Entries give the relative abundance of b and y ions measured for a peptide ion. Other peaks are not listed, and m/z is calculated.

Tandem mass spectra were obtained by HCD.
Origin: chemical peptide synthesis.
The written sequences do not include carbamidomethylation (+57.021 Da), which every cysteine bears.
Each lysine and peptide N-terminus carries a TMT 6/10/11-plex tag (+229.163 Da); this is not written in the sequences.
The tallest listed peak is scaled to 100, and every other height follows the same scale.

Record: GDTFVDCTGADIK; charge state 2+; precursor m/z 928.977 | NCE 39
287.192, Intensität 12 (b1)
376.276, Intensität 61 (y1)
402.219, Intensität 70 (b2)
489.360, Intensität 100 (y2)
503.266, Intensität 36 (b3)
604.387, Intensität 14 (y3)
650.335, Intensität 47 (b4)
675.424, Intensität 6 (y4)
732.445, Intensität 15 (y5)
749.403, Intensität 22 (b5)
833.493, Intensität 9 (y6)
864.430, Intensität 59 (b6)
993.524, Intensität 18 (y7)
1024.461, Intensität 8 (b7)
1108.551, Intensität 12 (y8)
1125.508, Intensität 4 (b8)
1182.530, Intensität 6 (b9)
1207.619, Intensität 6 (y9)
1253.567, Intensität 4 (b10)
1354.687, Intensität 2 (y10)
1368.594, Intensität 18 (b11)
1455.735, Intensität 2 (y11)
1481.678, Intensität 2 (b12)

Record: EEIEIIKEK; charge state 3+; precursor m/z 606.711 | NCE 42
359.213, Intensität 53 (b1)
376.276, Intensität 69 (y1)
431.792, Intensität 17 (y3++)
488.255, Intensität 82 (b2)
488.334, Intensität 17 (y4++)
505.318, Intensität 50 (y2)
544.876, Intensität 13 (y5++)
601.339, Intensität 37 (b3)
657.408, Intensität 9 (b7++)
665.939, Intensität 9 (y7++)
721.929, Intensität 16 (b8++)
730.382, Intensität 100 (b4)
843.466, Intensität 56 (b5)
862.576, Intensität 20 (y3)
956.550, Intensität 18 (b6)
975.660, Intensität 17 (y4)

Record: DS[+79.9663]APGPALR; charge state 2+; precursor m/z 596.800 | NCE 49
175.119, Intensität 100 (y1)
288.203, Intensität 9 (y2)
345.197, Intensität 61 (b1)
359.240, Intensität 2 (y3)
456.293, Intensität 9 (y4)
512.195, Intensität 3 (b2)
513.314, Intensität 7 (y5)
583.233, Intensität 2 (b3)
610.367, Intensität 29 (y6)
681.404, Intensität 11 (y7)
737.307, Intensität 8 (b5)

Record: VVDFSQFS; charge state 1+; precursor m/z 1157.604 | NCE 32
329.239, Intensität 38 (b1)
428.307, Intensität 31 (b2)
543.334, Intensität 100 (b3)
690.402, Intensität 33 (b4)
777.434, Intensität 34 (b5)
905.493, Intensität 46 (b6)
1052.561, Intensität 26 (b7)

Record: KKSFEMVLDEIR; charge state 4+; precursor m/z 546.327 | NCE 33
175.119, Intensität 33 (y1)
288.203, Intensität 88 (y2)
294.218, Intensität 4 (b1++)
315.567, Intensität 4 (b2+++)
344.578, Intensität 4 (b3+++)
393.600, Intensität 9 (b4+++)
417.246, Intensität 34 (y3)
436.615, Intensität 46 (b5+++)
480.295, Intensität 55 (b6+++)
513.318, Intensität 61 (b7+++)
532.273, Intensität 27 (y4)
551.012, Intensität 27 (b8+++)
589.354, Intensität 100 (b9+++)
632.369, Intensität 67 (b10+++)
645.357, Intensität 31 (y5)
654.418, Intensität 17 (b5++)
670.063, Intensität 5 (b11+++)
719.938, Intensität 34 (b6++)
744.425, Intensität 14 (y6)
769.473, Intensität 17 (b7++)
826.015, Intensität 7 (b8++)
875.466, Intensität 12 (y7)
883.528, Intensität 11 (b9++)
948.049, Intensität 6 (b10++)

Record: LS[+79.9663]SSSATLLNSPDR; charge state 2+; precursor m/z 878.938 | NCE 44
175.119, Intensität 100 (y1)
290.146, Intensität 3 (y2)
343.254, Intensität 34 (b1)
387.199, Intensität 21 (y3)
474.231, Intensität 13 (y4)
588.274, Intensität 7 (y5)
684.317, Intensität 2 (b4)
701.358, Intensität 5 (y6)
814.442, Intensität 4 (y7)
915.489, Intensität 3 (y8)
986.527, Intensität 3 (y9)
1073.559, Intensität 3 (y10)
1160.591, Intensität 3 (y11)
1247.623, Intensität 4 (y12)

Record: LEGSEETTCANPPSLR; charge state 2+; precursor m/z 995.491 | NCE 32
175.119, Intensität 37 (y1)
288.203, Intensität 6 (y2)
343.254, Intensität 57 (b1)
375.235, Intensität 3 (y3)
472.288, Intensität 76 (y4)
529.318, Intensität 17 (b3)
569.341, Intensität 100 (y5)
616.350, Intensität 15 (b4)
683.383, Intensität 16 (y6)
745.393, Intensität 27 (b5)
754.421, Intensität 12 (y7)
759.846, Intensität 2 (y14++)
874.436, Intensität 30 (b6)
914.451, Intensität 12 (y8)
975.483, Intensität 17 (b7)
1015.499, Intensität 14 (y9)
1076.531, Intensität 13 (b8)
1116.547, Intensität 28 (y10)
1236.562, Intensität 13 (b9)
1245.589, Intensität 20 (y11)
1307.599, Intensität 18 (b10)
1374.632, Intensität 10 (y12)
1421.642, Intensität 69 (b11)
1461.664, Intensität 9 (y13)
1518.685, Intensität 41 (y14)
1647.728, Intensität 29 (y15)
1702.779, Intensität 1 (b14)
1815.863, Intensität 5 (b15)

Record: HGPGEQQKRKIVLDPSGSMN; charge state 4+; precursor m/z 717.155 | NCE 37
133.061, Intensität 34 (y1)
264.101, Intensität 8 (y2)
367.229, Intensität 8 (b1)
424.251, Intensität 3 (b2)
592.240, Intensität 5 (y6)
649.733, Intensität 2 (b11+++)
660.875, Intensität 2 (b8++)
682.756, Intensität 5 (b12+++)
720.451, Intensität 4 (b13+++)
758.793, Intensität 100 (b14+++)
791.144, Intensität 2 (b15+++)
820.155, Intensität 4 (b16+++)
839.162, Intensität 12 (b17+++)
868.173, Intensität 12 (b18+++)
911.853, Intensität 1 (b19+++)
1023.631, Intensität 2 (b12++)
1137.686, Intensität 3 (b14++)

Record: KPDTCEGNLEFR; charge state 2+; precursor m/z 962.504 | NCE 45
175.119, Intensität 89 (y1)
322.187, Intensität 100 (y2)
451.230, Intensität 10 (y3)
564.314, Intensität 12 (y4)
587.428, Intensität 61 (b1)
595.318, Intensität 14 (b6++)
623.829, Intensität 23 (b7++)
678.357, Intensität 7 (y5)
680.850, Intensität 17 (b8++)
735.378, Intensität 47 (y6)
799.508, Intensität 18 (b3)
864.421, Intensität 7 (y7)
1024.452, Intensität 8 (y8)
1125.499, Intensität 53 (y9)
1240.526, Intensität 6 (y10)
1337.579, Intensität 18 (y11)